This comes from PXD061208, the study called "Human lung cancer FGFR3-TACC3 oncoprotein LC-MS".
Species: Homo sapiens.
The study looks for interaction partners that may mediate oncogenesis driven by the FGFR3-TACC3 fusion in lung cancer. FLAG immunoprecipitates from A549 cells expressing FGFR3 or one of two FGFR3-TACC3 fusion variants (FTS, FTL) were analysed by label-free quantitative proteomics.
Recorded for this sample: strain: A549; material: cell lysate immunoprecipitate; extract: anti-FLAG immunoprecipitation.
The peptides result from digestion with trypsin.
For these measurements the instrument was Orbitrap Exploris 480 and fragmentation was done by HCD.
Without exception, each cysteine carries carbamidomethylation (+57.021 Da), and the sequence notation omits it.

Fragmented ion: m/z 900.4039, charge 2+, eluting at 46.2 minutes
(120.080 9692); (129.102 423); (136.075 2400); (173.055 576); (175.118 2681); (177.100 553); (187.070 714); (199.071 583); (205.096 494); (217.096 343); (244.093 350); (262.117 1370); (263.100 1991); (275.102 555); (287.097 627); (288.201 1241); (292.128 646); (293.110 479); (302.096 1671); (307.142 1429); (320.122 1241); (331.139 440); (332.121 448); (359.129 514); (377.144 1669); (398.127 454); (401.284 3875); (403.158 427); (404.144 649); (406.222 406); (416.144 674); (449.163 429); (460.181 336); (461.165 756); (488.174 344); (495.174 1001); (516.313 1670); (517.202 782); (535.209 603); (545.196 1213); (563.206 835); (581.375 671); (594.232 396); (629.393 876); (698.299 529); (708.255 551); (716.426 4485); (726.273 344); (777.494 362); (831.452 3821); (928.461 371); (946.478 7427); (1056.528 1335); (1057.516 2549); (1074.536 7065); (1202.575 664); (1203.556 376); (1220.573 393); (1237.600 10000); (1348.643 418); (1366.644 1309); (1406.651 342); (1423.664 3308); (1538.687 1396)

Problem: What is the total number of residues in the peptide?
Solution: Residue count: 16.

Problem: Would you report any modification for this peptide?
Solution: None to report.

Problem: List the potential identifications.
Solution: GGFDGEYQDDSLDLLR (prob. 0.99)

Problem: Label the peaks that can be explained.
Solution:
1237.600  y_10+
120.080  F immonium
946.478  y_8+
1074.536  y_9+
716.426  y_6+
401.284  y_3+
831.452  y_7+
1423.664  y_12+
175.118  y_1+
1057.516  y_9-NH3+
136.075  Y immonium
263.100  internal FD
302.096  internal DGE
516.313  y_4+
377.144  b_4+
1538.687  y_13+
262.117  b_3+
1056.528  y_9-H2O+
1366.644  y_11+
320.122  internal GFD
288.201  y_2+
545.196  b_6-H2O+
629.393  y_5+
563.206  b_6+
187.070  internal GE
292.128  internal YQ
535.209  a_6+
173.055  internal DG
275.102  internal EY-H2O
177.100  internal GF-CO
708.255  b_7-H2O+
359.129  b_4-H2O+
205.096  internal GF
293.110  internal EY
449.163  internal FDGE
1220.573  y_10-NH3+
928.461  y_8-H2O+
244.093  internal QD
726.273  b_7+

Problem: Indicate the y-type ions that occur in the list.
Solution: y1, y2, y3, y4, y5, y6, y7, y8, y9, y10, y11, y12 and y13.

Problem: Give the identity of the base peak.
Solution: m/z 1237.600 represents y_10+, namely the last 10 residues (YQDDSLDLLR), charge 1+.

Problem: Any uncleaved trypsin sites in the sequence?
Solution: None were missed.